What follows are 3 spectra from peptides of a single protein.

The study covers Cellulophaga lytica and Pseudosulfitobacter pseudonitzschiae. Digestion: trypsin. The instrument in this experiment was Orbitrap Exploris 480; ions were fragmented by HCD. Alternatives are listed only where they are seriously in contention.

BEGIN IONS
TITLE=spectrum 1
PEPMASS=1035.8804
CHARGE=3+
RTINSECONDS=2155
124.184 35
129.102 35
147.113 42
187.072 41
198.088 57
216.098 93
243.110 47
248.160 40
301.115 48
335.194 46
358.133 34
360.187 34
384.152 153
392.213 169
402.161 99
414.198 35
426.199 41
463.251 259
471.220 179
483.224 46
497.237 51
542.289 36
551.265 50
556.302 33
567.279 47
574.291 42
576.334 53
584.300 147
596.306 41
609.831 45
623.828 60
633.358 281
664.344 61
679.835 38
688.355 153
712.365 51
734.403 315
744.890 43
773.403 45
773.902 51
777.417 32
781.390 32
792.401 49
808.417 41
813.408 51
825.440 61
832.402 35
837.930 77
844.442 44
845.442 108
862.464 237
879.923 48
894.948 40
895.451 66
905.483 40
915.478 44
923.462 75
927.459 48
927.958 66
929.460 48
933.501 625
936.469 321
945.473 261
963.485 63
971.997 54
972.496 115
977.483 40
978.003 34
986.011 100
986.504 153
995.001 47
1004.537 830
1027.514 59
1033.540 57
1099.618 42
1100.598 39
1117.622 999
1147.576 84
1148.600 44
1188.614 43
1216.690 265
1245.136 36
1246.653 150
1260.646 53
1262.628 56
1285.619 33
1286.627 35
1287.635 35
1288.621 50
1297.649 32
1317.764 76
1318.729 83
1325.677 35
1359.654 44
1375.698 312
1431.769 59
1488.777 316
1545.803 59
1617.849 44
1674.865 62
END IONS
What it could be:
- LDNQIQIAHNVEIGENTVIAAQTGIAGSTK	99%
Peak annotations: y1 147.113, y2 248.160, y3 335.194, y4 392.213, y5 463.251, y6 576.334, y7 633.358, y8 734.403, y9 862.464, y10 933.501, y11 1004.537, y12 1117.622, y13 1216.690, y15 1431.769, y17 1617.849, b4 471.220, b5 584.300, b6 712.365, b7 825.440, b9 1033.540, b10 1147.576, b10++ 574.291, b11 1246.653, b11++ 623.828, b12 1375.698, b12++ 688.355, b13 1488.777, b13++ 744.890, b14 1545.803, b14++ 773.403, b15 1674.865, b15++ 837.930, b16++ 894.948, b17++ 945.473, b18++ 995.001, y1-H2O 129.102, y9-H2O 844.442, y9-NH3 845.442, y10-H2O 915.478, y12-H2O 1099.618, y12-NH3 1100.598, y24-H2O++ 1188.614, b5-NH3 567.279, b7-NH3 808.417, b12-NH3++ 679.835, b17-H2O++ 936.469, b18-H2O++ 986.011, b18-NH3++ 986.504, internal-GE 187.072, internal-NT-H2O 198.088, internal-NT 216.098, internal-NQ 243.110, internal-GEN 301.115, internal-DNQ 358.133, internal-GENT 402.161, internal-IGEN 414.198, b14++ iso1 773.902, b16++ iso1 895.451

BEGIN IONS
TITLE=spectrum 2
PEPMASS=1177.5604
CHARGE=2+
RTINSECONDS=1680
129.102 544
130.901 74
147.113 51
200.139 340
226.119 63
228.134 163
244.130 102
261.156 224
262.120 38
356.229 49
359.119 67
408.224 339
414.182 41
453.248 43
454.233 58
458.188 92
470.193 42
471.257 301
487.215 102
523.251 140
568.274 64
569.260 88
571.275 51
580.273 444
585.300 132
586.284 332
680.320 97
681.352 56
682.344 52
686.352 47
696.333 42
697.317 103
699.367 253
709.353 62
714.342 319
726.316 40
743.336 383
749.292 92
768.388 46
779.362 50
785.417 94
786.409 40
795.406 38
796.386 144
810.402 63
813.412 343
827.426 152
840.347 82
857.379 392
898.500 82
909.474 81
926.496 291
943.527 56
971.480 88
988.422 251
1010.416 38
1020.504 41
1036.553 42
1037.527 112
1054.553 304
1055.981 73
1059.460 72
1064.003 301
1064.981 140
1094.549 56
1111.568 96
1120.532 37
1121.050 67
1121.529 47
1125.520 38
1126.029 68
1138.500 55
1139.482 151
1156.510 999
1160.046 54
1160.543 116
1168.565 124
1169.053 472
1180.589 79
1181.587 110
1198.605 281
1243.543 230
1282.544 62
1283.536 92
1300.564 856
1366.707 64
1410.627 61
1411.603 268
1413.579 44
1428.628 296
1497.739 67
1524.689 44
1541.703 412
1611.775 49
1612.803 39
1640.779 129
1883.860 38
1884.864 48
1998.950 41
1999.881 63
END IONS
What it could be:
- NIKDNEVLQGSPAMNYGDFNK	99%
Peak annotations: y1 147.113, y2 261.156, y3 408.224, y4 523.251, y5 580.273, y6 743.336, y7 857.379, y8 988.422, y9 1059.460, y10 1156.510, y11 1243.543, y12 1300.564, y13 1428.628, y14 1541.703, y15 1640.779, y17 1883.860, y19++ 1064.003, y20++ 1120.532, b2 228.134, b3 356.229, b4 471.257, b5 585.300, b6 714.342, b7 813.412, b8 926.496, b9 1054.553, b10 1111.568, b11 1198.605, b13 1366.707, b14 1497.739, b15 1611.775, y1-H2O 129.102, y2-NH3 244.130, y6-NH3 726.316, y7-NH3 840.347, y10-H2O 1138.500, y10-NH3 1139.482, y12-H2O 1282.544, y12-NH3 1283.536, y13-NH3 1411.603, y14-NH3 1524.689, b4-H2O 453.248, b4-NH3 454.233, b5-NH3 568.274, b6-H2O 696.333, b6-NH3 697.317, b7-H2O 795.406, b7-NH3 796.386, b8-NH3 909.474, b9-NH3 1037.527, b10-NH3 1094.549, b11-H2O 1180.589, b11-NH3 1181.587, a2 200.139, a6 686.352, a7 785.417, a8 898.500, p-NH3++ 1169.053, internal-FN 262.120, internal-DNE 359.119, internal-PAMN 414.182, internal-DNEV 458.188, internal-KDNE 487.215, y17 iso1 1884.864

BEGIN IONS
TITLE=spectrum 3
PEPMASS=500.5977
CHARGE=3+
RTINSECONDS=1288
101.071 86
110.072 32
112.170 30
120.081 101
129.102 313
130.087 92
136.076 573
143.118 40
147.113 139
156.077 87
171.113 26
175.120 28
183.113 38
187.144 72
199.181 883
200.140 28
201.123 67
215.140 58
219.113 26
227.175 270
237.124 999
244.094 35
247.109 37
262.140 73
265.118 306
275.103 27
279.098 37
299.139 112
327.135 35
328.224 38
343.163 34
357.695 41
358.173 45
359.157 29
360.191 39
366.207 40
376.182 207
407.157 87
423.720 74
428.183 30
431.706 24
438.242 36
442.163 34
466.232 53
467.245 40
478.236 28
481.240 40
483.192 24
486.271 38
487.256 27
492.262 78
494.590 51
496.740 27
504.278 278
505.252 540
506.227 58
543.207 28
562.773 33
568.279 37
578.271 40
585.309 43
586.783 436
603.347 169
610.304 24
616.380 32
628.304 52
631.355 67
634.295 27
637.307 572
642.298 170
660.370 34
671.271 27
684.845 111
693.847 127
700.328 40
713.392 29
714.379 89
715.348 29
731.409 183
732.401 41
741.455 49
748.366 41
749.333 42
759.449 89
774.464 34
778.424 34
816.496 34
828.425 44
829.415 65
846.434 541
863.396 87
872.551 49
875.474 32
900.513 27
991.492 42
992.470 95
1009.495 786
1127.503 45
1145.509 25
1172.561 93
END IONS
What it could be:
- LLTYYDQVKNDK	99%
Peak annotations: y1 147.113, y2 262.140, y3 376.182, y4 504.278, y5 603.347, y6 731.409, y6++ 366.207, y7 846.434, y7++ 423.720, y8 1009.495, y8++ 505.252, y9 1172.561, y9++ 586.783, y10++ 637.307, y11++ 693.847, b2 227.175, b3 328.224, y1-H2O 129.102, y1-NH3 130.087, y3-H2O 358.173, y3-NH3 359.157, y4-H2O 486.271, y4-NH3 487.256, y6-H2O 713.392, y6-NH3 714.379, y6-NH3++ 357.695, y7-H2O 828.425, y8-H2O 991.492, y8-NH3 992.470, y8-NH3++ 496.740, y9-NH3++ 578.271, y10-H2O++ 628.304, y11-H2O++ 684.845, a2 199.181, p-H2O+++ 494.590, internal-LT-CO 187.144, internal-LT 215.140, internal-TY-CO 237.124, internal-DQ 244.094, internal-TY-H2O 247.109, internal-TY 265.118, internal-YD 279.098, internal-YY-CO 299.139, internal-YY 327.135, internal-DQV 343.163, internal-YDQ 407.157, internal-TYY 428.183, internal-YYD 442.163, internal-YDQV 506.227, internal-TYYD 543.207, Imm-Q 101.071, Imm-Y 136.076

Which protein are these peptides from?
UDP-3-O-acylglucosamine N-acyltransferase (lpxD, F0RCQ4, Cellulophaga lytica).

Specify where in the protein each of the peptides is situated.
LLTYYDQVKNDK (87-98), LDNQIQIAHNVEIGENTVIAAQTGIAGSTK (233-262), NIKDNEVLQGSPAMNYGDFNK (296-316).

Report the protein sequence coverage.
The protein has 341 residues and they cover 63 of them (18%).